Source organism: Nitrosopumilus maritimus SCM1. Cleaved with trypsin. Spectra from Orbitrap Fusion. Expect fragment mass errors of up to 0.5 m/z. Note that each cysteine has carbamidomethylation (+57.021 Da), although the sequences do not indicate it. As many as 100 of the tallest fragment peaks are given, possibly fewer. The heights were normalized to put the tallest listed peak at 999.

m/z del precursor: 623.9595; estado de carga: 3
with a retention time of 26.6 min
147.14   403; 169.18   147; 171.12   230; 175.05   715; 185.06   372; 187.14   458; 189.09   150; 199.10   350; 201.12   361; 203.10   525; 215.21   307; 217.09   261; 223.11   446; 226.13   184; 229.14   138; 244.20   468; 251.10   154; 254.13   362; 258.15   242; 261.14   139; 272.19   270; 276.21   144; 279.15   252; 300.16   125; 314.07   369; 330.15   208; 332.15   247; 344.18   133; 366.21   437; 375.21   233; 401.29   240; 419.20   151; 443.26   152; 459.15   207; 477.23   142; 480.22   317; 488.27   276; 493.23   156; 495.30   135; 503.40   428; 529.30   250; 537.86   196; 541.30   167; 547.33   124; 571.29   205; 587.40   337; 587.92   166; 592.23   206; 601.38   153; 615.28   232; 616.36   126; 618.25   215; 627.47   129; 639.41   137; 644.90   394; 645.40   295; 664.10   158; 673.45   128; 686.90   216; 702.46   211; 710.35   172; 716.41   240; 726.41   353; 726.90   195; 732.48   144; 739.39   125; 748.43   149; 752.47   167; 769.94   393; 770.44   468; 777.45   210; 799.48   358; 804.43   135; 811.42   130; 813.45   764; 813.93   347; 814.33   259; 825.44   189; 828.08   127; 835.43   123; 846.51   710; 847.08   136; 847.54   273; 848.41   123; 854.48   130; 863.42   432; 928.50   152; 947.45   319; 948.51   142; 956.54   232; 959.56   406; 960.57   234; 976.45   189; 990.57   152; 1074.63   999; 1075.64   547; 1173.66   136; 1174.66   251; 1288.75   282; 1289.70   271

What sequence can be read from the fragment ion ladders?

Precursor at m/z 623.9595 and 3+, hence neutral mass 1868.857 Da.

Starting from water plus a proton (19.018), the y series reads from the C-terminus:
y1 147.14: +128.12 = K/Q
y2 276.21: +129.07 = E
y3 375.21: +99.00 = V
y4 503.40: +128.19 = K/Q
y ion 846.51: +343.11 = a gap of unknown composition
y ion 959.56: +113.05 = L/I
y ion 1074.63: +115.07 = D
y ion 1173.66: +99.03 = V
y ion 1288.75: +115.09 = D
From the last y ion to the intact peptide (MH+): 581.11 = a gap of unknown composition

b-ion ladder, read starting at the N-terminus, from a single proton (1.007):
b2 203.10: +202.09 = a gap, perhaps A + M, or D + S, or T + T
b3 332.15: +129.05 = E
b4 419.20: +87.05 = S

b 419.20 plus y 1288.75 differs from the neutral mass plus two protons by 162.92 = Y

What the steps support is (202.09 Da)ESYDVDL(343.11 Da)(K/Q)VE(K/Q); they leave the rest open. Mass does not tell L from I, so L stands for either.

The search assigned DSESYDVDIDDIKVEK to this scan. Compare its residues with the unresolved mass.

Gap 202.09 -> DS (202.059)
Gap 343.11 -> DDI (343.138)
Peptide mass: 1868.853 Da (calculated).

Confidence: 99%
Peaks accounted for: y1 (147.14), y2 (276.21), y3 (375.21), y4 (503.40), y6^2 (366.21), y7 (846.51), y8 (959.56), y8^2 (480.22), y9 (1074.63), y9^2 (537.86), y10 (1173.66), y10^2 (587.40), y11 (1288.75), y11^2 (644.90), y12^2 (726.41), y13^2 (769.94), b2 (203.10), b3 (332.15), b4 (419.20), b13^2 (748.43), y2-H2O (258.15), b2-H2O (185.06), b13-H2O^2 (739.39), a2 (175.05), prec-H2O^3 (618.25), y8 13C (960.57), y9 13C (1075.64), y11 13C (1289.70)